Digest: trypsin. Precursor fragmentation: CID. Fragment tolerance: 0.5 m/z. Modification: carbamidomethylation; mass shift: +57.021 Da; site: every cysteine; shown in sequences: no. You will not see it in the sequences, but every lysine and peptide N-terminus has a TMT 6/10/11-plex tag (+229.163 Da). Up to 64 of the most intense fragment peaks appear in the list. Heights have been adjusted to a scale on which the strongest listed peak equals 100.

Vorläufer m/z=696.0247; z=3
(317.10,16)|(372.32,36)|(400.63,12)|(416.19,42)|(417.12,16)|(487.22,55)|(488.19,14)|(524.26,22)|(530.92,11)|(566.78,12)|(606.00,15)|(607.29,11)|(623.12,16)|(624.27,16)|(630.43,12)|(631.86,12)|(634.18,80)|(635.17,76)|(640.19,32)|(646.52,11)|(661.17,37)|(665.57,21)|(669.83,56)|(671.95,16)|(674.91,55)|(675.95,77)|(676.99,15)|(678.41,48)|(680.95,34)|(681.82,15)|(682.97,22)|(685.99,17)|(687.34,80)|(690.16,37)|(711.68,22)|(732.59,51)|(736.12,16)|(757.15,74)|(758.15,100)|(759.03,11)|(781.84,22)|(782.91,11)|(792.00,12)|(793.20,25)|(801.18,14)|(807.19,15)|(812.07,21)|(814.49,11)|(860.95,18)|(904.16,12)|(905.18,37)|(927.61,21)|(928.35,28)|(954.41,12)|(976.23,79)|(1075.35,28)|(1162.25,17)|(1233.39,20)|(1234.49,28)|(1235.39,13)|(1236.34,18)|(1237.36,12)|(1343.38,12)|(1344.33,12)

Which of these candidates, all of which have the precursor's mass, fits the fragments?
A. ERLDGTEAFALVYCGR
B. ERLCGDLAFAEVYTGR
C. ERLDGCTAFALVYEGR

C fits best. b and y ions matched in the spectrum: 5 for A, 3 for B and 16 for C.

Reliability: 99%
Fragment annotation:
m/z 524.26: y4
m/z 623.12: y5
m/z 807.19: y7
m/z 954.41: y8
m/z 372.32: b4 2+
m/z 566.78: b8 2+
m/z 640.19: b9 2+
m/z 675.95: b10 2+
m/z 732.59: b11 2+
m/z 781.84: b12 2+
m/z 928.35: b14 2+
m/z 487.22: a2
m/z 690.16: precursor-H2O 3+